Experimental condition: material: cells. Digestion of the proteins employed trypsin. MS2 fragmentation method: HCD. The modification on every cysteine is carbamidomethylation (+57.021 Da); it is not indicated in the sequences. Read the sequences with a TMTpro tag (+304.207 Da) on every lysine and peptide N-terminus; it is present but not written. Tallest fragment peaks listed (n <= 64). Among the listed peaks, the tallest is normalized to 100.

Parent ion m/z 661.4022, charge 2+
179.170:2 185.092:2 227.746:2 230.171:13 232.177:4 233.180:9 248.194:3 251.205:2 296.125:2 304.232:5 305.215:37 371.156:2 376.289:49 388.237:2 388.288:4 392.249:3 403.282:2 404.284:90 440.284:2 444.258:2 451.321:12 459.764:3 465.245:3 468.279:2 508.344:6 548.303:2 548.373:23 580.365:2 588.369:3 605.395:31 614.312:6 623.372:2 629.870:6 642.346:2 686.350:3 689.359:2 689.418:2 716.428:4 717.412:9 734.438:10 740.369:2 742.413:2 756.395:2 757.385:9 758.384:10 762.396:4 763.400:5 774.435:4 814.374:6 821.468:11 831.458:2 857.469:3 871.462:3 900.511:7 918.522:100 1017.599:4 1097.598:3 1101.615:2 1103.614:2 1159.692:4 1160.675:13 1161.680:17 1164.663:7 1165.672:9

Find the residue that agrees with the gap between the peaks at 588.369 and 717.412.
Subtraction gives 129.043, which matches the residue mass of glutamate (E) (129.043).

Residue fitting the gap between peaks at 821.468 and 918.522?
The gap amounts to 97.054; the matching residue is proline (P) at residue mass 97.053.

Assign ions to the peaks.
* 451.321 = y1
* 548.373 = y2
* 605.395 = y3
* 734.438 = y4
* 821.468 = y5
* 918.522 = y6
* 459.764 = y6^2
* 404.284 = b1
* 588.369 = b3
* 717.412 = b4
* 774.435 = b5
* 716.428 = y4-H2O
* 900.511 = y6-H2O
* 376.289 = a1
* 689.418 = a4
* 185.092 = int PS
* 371.156 = int PSEG
* 305.215 = intact tag

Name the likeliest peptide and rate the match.
1) VPSEGPK 99%

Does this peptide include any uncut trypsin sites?
Missed cleavages: none.

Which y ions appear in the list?
y1, y2, y3, y4, y5 and y6.

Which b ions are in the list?
b1, b3, b4 and b5.